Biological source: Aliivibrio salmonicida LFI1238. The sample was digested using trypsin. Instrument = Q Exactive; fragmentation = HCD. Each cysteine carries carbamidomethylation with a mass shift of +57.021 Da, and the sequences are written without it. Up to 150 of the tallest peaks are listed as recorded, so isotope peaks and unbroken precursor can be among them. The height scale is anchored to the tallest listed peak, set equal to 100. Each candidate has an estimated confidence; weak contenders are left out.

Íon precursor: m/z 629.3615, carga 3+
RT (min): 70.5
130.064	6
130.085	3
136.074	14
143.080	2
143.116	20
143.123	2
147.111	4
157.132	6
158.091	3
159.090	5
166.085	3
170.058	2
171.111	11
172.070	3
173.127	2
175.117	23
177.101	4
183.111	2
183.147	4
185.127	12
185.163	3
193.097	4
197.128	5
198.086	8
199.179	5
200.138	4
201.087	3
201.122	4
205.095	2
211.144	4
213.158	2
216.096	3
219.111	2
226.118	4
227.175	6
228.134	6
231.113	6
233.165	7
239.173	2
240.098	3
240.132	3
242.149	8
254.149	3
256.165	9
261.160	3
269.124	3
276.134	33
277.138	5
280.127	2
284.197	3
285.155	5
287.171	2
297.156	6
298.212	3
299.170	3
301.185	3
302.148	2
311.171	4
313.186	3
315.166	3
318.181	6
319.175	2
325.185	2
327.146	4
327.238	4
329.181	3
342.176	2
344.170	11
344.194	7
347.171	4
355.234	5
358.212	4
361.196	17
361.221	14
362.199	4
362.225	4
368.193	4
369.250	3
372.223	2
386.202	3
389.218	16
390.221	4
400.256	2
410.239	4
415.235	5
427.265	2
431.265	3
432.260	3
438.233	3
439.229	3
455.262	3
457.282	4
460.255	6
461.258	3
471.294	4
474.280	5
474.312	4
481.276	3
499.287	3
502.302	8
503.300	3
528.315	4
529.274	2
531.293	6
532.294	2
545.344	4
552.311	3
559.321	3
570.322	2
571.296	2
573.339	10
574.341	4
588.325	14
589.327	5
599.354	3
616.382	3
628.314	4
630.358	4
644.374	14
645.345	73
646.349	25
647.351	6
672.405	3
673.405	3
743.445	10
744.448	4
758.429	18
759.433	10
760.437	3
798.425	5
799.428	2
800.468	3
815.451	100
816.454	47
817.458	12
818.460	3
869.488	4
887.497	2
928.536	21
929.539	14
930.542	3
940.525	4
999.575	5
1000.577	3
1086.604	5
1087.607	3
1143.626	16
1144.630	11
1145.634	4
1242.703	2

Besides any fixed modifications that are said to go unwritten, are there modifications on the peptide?
None to report.

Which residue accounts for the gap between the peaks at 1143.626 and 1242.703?
The interval measures 99.077 and matches valine (V), residue mass 99.068.

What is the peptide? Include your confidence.
AGFILAAVGSAIGLGNIWR
Probability: 99%

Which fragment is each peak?
y1+ +R 175.117, y2+ +W 361.196, y3+ +I 474.280, y4+ +N 588.325, y5+ +G 645.345, y6+ +L 758.429, y7+ +G 815.451, y8+ +I 928.536, y9+ +A 999.575, y10+ +S 1086.604, y11+ +G 1143.626, y12+ +V 1242.703, b3+ +AGF 276.134, b4+ +I 389.218, b5+ +L 502.302, b6+ +A 573.339, b7+ +A 644.374, b8+ +V 743.445, b9+ +G 800.468, b10+ +S 887.497, y1-NH3+ 158.091, y2-NH3+ 344.170, y4-NH3+ 571.296, y7-NH3+ 798.425, b10-H2O+ 869.488, b11-H2O+ 940.525, a4+ 361.221, a6+ 545.344, a7+ 616.382, internal-AA 143.080, internal-AV-CO 143.116, internal-LA-CO 157.132, internal-AV 171.111, internal-GN 172.070, internal-GF-CO 177.101, internal-LA 185.127, internal-GSA-H2O 198.086, internal-IL-CO 199.179, internal-NI-CO 200.138, internal-GF 205.095, internal-GSA 216.096, internal-IL 227.175, internal-NI 228.134, internal-FI-CO 233.165, internal-AAV 242.149, internal-LAA 256.165, internal-FI 261.160, internal-IGL 284.197, internal-LGN 285.155, internal-ILA 298.212, internal-AAVG 299.170, internal-AVGS 315.166, internal-GFI 318.181, internal-GSAI 329.181, internal-GLGN 342.176, internal-LAAV 355.234, internal-ILAA 369.250, internal-GFIL 431.265, imm(W) 159.090, b3+ isotope 277.138, y2+ isotope 362.199, a4+ isotope 362.225, b4+ isotope 390.221, b6+ isotope 574.341, y4+ isotope 589.327, y5+ isotope 646.349, y5+ 2nd isotope 647.351, b8+ isotope 744.448, y6+ isotope 759.433, y6+ 2nd isotope 760.437, y7-NH3+ isotope 799.428, y7+ isotope 816.454, y7+ 2nd isotope 817.458, y7+ 3rd isotope 818.460, y8+ isotope 929.539, y8+ 2nd isotope 930.542, y9+ isotope 1000.577, y10+ isotope 1087.607, y11+ isotope 1144.630, y11+ 2nd isotope 1145.634

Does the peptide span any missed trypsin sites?
Zero.

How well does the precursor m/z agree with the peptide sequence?
A theoretical m/z of 629.3597 puts the error at +2.8 ppm.

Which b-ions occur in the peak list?
b3, b4, b5, b6, b7, b8, b9 and b10.